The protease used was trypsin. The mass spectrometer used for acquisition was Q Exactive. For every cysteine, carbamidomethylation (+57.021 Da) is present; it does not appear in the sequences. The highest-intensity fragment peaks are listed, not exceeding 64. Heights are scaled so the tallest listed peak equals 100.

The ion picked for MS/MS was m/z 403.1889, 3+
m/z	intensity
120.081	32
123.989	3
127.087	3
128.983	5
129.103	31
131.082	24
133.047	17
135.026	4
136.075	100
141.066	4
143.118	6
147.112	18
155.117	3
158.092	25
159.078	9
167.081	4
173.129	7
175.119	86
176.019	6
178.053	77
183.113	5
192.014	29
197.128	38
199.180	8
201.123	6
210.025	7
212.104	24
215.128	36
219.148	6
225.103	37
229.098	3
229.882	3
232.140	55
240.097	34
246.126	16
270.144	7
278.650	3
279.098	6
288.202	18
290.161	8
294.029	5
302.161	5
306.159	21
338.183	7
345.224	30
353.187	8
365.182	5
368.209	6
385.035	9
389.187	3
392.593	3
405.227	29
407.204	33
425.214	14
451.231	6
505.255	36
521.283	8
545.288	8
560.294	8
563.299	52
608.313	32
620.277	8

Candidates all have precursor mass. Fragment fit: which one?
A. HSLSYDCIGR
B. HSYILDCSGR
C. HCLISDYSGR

A

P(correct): 99%
Peak annotations: 175.12 is y1, 232.14 is y2, 345.22 is y3, 505.26 is y4, 620.28 is y5, 338.18 is b3, 425.21 is b4, 158.09 is y1-NH3, 407.20 is b4-H2O, 136.08 is imm. Y